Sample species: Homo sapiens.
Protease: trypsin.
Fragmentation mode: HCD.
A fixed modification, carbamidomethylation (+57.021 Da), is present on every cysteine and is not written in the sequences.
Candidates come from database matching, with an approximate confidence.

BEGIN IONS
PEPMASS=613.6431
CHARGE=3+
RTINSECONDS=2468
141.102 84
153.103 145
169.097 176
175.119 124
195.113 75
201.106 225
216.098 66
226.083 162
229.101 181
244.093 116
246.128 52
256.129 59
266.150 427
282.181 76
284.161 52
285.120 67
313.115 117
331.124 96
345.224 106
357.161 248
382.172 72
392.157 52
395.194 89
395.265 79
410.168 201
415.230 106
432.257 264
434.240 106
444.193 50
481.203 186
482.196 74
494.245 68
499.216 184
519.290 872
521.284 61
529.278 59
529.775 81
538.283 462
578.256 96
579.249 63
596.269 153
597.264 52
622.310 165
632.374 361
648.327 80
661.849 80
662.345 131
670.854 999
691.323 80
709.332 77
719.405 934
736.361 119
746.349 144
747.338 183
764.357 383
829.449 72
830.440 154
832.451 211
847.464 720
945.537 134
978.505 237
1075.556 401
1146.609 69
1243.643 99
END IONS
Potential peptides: {"ENSPAPPAPMQSISSGIR": "99%"}
PTMs: none | Formula: C77H127N23O27S | Calculated mass: 1837.8992 Da | Cleavages seen: 13 of 17 | Source protein: Transmembrane protein 184A (TMEM184A, Q6ZMB5) | Position in protein: 334-351 | Taxon: Homo sapiens | Observed mass: 1837.907 Da
Interpreted peaks: 141.102 internal-PA-CO, 169.097 internal-PA, 175.119 y1, 195.113 internal-PP, 201.106 internal-PM-CO, 216.098 a2, 226.083 b2-H2O, 229.101 internal-PM, 244.093 b2, 256.129 internal-SPA, 266.150 internal-PAP, 313.115 b3-H2O, 331.124 b3, 345.224 y3, 357.161 internal-PMQ, 410.168 b4-H2O, 415.230 y4-NH3, 432.257 y4, 434.240 internal-PAPPA, 444.193 internal-PMQS, 481.203 b5-H2O, 494.245 internal-PPAPM, 499.216 b5, 519.290 y5, 529.278 y10-H2O²⁺, 529.775 y10-NH3²⁺, 538.283 y10²⁺, 578.256 b6-H2O, 596.269 b6, 632.374 y6, 661.849 y13-H2O²⁺, 662.345 y13-NH3²⁺, 670.854 y13²⁺, 719.405 y7, 736.361 a8, 746.349 b8-H2O, 747.338 b8-NH3, 764.357 b8, 829.449 y8-H2O, 830.440 y8-NH3, 847.464 y8, 978.505 y9, 1075.556 y10, 1243.643 y12